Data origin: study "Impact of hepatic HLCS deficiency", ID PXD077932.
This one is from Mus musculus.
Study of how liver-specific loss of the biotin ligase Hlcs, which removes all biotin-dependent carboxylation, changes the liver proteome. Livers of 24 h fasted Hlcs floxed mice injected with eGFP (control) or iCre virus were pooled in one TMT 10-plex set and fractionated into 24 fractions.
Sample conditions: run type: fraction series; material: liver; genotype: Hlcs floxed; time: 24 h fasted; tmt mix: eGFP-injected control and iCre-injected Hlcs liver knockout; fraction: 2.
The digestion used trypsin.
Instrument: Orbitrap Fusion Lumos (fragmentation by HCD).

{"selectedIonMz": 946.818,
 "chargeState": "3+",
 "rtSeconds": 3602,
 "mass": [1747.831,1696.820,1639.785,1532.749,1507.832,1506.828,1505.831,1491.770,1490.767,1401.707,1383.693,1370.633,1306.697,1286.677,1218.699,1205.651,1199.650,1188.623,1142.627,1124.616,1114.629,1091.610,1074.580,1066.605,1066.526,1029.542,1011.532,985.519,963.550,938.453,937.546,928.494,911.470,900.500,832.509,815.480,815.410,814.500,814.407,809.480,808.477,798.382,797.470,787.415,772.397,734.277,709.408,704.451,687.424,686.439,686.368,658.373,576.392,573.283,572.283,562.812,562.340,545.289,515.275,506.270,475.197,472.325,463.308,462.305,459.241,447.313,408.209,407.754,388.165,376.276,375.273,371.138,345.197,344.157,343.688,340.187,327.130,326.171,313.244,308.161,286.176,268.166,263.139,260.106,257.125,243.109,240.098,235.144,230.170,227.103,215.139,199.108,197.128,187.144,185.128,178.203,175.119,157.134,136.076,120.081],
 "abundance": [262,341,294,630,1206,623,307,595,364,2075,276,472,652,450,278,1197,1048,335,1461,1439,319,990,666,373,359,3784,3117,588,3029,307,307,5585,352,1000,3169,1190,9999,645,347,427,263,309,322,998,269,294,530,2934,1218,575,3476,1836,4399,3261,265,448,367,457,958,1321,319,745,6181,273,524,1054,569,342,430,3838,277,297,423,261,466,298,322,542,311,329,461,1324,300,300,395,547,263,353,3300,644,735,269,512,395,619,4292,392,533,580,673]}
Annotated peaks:
m/z 187.144: int IT-CO
m/z 197.128: int IT-H2O
m/z 215.139: int IT
m/z 230.170: tag ion
m/z 243.109: int NQ
m/z 257.125: int QQ
m/z 260.106: int QM
m/z 344.157: int TNQ
m/z 345.197: b(1)
m/z 376.276: y(1)
m/z 388.165: int QMQ
m/z 407.754: y(5)-H2O++
m/z 459.241: b(2)
m/z 463.308: y(2)
m/z 475.197: int MTNQ
m/z 545.289: a(3)
m/z 573.283: b(3)
m/z 576.392: y(3)
m/z 658.373: a(4)
m/z 686.368: b(4)
m/z 686.439: y(4)-H2O
m/z 687.424: y(4)-NH3
m/z 704.451: y(4)
m/z 787.415: a(5)
m/z 798.382: b(5)-NH3
m/z 814.500: y(5)-H2O
m/z 815.410: b(5)
m/z 815.480: y(5)-NH3
m/z 832.509: y(5)
m/z 900.500: a(6)
m/z 911.470: b(6)-NH3
m/z 928.494: b(6)
m/z 963.550: y(6)
m/z 1011.532: b(7)-H2O
m/z 1029.542: b(7)
m/z 1074.580: y(7)-NH3
m/z 1091.610: y(7)
m/z 1114.629: a(8)
m/z 1124.616: b(8)-H2O
m/z 1142.627: b(8)
m/z 1188.623: y(8)-NH3
m/z 1199.650: b(9)
m/z 1205.651: y(8)
m/z 1286.677: b(10)
m/z 1306.697: y(9)
m/z 1383.693: b(11)-H2O
m/z 1401.707: b(11)
m/z 1532.749: b(12)
m/z 1639.785: y(12)
m/z 1696.820: y(13)
m/z 1747.831: b(14)
What it could be:
1) [TMT6plex]-DNNIEITLGSDMTNQMQQLSK[TMT6plex] 99%
Modifications: a TMT 6/10/11-plex tag on the N-terminus and a TMT 6/10/11-plex tag on K21; Monoisotopic mass: 2837.4305 Da; Explained intensity: 75%; Backbone bonds with an ion: 20 of 20; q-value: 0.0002; Protein: Alpha-aminoadipic semialdehyde synthase, mitochondrial (Aass, Q99K67); Organism: Mus musculus; Observed mass: 2837.432 Da; Order not fixed by the main ion series: none